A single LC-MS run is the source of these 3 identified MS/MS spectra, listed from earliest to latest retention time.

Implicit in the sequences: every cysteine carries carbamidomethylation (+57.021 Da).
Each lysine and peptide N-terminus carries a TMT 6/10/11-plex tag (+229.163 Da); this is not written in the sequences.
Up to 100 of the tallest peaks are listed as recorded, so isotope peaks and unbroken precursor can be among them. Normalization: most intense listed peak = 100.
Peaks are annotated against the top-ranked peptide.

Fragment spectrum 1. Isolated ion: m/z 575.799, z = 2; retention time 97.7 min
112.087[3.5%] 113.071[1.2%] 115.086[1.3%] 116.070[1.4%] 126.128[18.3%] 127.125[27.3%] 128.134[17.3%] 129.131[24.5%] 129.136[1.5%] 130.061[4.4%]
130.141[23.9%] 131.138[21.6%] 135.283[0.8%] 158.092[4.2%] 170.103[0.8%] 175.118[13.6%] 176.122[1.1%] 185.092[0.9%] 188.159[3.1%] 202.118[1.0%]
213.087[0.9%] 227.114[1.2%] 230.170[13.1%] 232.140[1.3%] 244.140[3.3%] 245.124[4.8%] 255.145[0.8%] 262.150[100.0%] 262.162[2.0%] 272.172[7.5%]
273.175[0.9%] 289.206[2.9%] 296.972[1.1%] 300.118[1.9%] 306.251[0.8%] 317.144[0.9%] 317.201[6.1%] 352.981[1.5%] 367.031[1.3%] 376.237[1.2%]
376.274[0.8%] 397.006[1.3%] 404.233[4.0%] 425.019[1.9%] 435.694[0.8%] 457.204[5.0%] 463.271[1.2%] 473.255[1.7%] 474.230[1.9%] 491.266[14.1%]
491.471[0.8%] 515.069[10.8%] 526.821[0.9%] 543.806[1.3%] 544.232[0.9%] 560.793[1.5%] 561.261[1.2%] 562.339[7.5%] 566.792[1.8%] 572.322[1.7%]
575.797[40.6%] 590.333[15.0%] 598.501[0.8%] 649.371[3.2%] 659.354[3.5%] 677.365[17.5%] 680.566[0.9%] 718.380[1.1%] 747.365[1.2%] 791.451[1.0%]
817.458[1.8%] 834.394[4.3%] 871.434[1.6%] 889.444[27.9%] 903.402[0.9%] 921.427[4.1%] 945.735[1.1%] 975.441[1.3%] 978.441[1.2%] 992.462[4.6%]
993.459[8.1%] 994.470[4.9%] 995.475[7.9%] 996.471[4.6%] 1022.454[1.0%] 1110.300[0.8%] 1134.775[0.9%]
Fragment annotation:
175.118  y1
262.150  y2
474.230  y4
561.261  y5
747.365  y7
834.394  y8
317.201  b1
404.233  b2
491.266  b3
590.333  b4
677.365  b5
889.444  b7
158.092  y1-NH3
244.140  y2-H2O
245.124  y2-NH3
457.204  y4-NH3
544.232  y5-NH3
473.255  b3-H2O
572.322  b4-H2O
659.354  b5-H2O
871.434  b7-H2O
289.206  a1
376.237  a2
463.271  a3
562.339  a4
649.371  a5
566.792  precursor-H2O²⁺
575.797  precursor²⁺
185.092  int SP
213.087  int PD
300.118  int SPD
112.087  imm(R-NH3)
230.170  intact tag
126.128  reporter ion
127.125  reporter ion
128.134  reporter ion
129.131  reporter ion
129.136  reporter ion
130.141  reporter ion
131.138  reporter ion
176.122  y1 13C
Putative peptide: SSSVSPDSR
Probability correct: 99%

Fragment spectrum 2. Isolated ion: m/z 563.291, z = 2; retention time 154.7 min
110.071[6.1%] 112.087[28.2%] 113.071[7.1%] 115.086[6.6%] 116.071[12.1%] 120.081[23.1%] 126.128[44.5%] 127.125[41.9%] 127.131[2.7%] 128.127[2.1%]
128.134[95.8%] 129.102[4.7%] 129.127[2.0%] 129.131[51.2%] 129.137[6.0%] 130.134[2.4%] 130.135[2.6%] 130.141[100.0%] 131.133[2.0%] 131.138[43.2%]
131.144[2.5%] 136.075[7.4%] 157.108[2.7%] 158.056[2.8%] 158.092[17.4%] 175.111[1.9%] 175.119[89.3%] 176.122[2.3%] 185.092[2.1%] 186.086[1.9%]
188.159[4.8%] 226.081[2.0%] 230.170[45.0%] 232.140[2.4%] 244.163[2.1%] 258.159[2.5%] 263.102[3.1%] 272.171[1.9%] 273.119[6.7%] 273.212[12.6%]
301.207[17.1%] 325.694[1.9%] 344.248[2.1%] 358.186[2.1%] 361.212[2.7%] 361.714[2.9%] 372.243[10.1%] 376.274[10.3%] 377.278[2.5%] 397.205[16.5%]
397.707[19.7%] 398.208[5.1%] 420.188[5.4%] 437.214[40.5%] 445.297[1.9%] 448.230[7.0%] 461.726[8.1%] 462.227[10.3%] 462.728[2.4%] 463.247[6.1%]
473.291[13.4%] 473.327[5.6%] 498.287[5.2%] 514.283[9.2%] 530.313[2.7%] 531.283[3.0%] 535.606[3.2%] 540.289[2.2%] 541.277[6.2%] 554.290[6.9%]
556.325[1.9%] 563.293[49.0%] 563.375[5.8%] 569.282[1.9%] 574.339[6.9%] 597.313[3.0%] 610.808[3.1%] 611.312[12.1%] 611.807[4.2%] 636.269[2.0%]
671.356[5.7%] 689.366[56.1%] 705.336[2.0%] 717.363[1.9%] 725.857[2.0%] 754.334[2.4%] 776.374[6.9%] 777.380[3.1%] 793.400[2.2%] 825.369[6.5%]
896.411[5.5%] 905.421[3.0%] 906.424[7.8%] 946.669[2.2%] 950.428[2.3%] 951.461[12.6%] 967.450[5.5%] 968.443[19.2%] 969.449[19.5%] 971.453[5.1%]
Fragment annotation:
175.119  y1
437.214  y3
754.334  y6
825.369  y7
301.207  b1
372.243  b2
473.291  b3
574.339  b4
689.366  b5
951.461  b7
157.108  y1-H2O
158.092  y1-NH3
273.119  y2-NH3
420.188  y3-NH3
556.325  b4-H2O
671.356  b5-H2O
273.212  a1
344.248  a2
445.297  a3
554.290  precursor-H2O²⁺
563.293  precursor²⁺
263.102  int DF
112.087  imm(R-NH3)
120.081  imm(F)
230.170  intact tag
126.128  reporter ion
127.125  reporter ion
127.131  reporter ion
128.127  reporter ion
128.134  reporter ion
129.127  reporter ion
129.131  reporter ion
129.137  reporter ion
130.134  reporter ion
130.135  reporter ion
130.141  reporter ion
131.133  reporter ion
131.138  reporter ion
131.144  reporter ion
176.122  y1 13C
Putative peptide: AATTDFDR
Probability correct: 99%

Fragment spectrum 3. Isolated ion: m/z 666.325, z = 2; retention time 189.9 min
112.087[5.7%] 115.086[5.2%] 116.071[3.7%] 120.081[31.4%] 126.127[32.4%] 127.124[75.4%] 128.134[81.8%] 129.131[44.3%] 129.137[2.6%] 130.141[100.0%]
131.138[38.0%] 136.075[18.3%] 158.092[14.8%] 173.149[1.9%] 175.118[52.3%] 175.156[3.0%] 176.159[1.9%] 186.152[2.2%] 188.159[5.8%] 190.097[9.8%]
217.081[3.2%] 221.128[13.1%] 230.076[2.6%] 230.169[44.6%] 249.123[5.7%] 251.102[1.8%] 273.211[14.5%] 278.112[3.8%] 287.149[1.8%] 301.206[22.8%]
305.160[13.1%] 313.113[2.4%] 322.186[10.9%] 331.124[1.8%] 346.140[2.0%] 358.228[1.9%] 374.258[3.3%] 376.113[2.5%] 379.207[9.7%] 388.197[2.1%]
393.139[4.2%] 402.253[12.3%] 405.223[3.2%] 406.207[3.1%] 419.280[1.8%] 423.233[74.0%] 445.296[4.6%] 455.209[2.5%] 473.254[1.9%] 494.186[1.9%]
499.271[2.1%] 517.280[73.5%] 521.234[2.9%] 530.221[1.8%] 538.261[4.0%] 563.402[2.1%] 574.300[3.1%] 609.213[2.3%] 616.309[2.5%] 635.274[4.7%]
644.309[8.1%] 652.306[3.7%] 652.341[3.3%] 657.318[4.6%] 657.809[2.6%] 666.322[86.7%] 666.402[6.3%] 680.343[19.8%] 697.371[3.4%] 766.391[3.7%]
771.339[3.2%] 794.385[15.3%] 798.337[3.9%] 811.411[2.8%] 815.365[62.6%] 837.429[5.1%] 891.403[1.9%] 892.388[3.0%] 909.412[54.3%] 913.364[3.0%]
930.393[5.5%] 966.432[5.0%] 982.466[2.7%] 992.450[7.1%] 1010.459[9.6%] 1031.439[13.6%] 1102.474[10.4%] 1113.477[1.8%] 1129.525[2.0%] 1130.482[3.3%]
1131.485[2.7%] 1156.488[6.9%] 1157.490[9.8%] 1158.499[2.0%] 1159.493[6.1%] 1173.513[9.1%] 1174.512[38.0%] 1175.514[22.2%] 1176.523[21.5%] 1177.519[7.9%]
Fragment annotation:
175.118  y1
322.186  y2
423.233  y3
538.261  y4
652.306  y5
815.365  y6
930.393  y7
1031.439  y8
301.206  b1
402.253  b2
517.280  b3
680.343  b4
794.385  b5
909.412  b6
1010.459  b7
158.092  y1-NH3
305.160  y2-NH3
405.223  y3-H2O
406.207  y3-NH3
521.234  y4-NH3
635.274  y5-NH3
798.337  y6-NH3
913.364  y7-NH3
499.271  b3-H2O
891.403  b6-H2O
892.388  b6-NH3
992.450  b7-H2O
273.211  a1
374.258  a2
766.391  a5
982.466  a7
657.318  precursor-H2O²⁺
657.809  precursor-NH3²⁺
666.322  precursor²⁺
217.081  int TD
221.128  int TF-CO
230.076  int ND
249.123  int TF
278.112  int YN
313.113  int NDT-H2O
331.124  int NDT
393.139  int DYN
494.186  int TDYN
112.087  imm(R-NH3)
120.081  imm(F)
136.075  imm(Y)
230.169  intact tag
126.127  reporter ion
127.124  reporter ion
128.134  reporter ion
129.131  reporter ion
129.137  reporter ion
130.141  reporter ion
131.138  reporter ion
Putative peptide: ATDYNDTFR
Probability correct: 99%

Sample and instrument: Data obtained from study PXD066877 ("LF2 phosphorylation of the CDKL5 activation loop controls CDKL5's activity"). Sample origin: Chlamydomonas reinhardtii. The study asks how the kinase CDKL5 (LF5) is activated by LF2 and how its loss changes cilia in Chlamydomonas. Purified flagella from wild type and lf5 mutant cells, along with CDKL5 mutant and rescued strains, were compared by TMT-labelled proteomics and phosphoproteomics. Each run holds a TMT mix of several strains. Flagella proteins separated by SDS-PAGE, in-gel trypsin digestion, TMT 6-plex labelling, high-pH reversed-phase fractionation (8 fractions) or Fe-NTA phosphopeptide enrichment; nanoLC C18 on Q Exactive Plus or Orbitrap Fusion. Sample conditions: method: TMT 6-plex, Q Exactive Plus. Protease used: trypsin. Spectra were acquired by HCD fragmentation.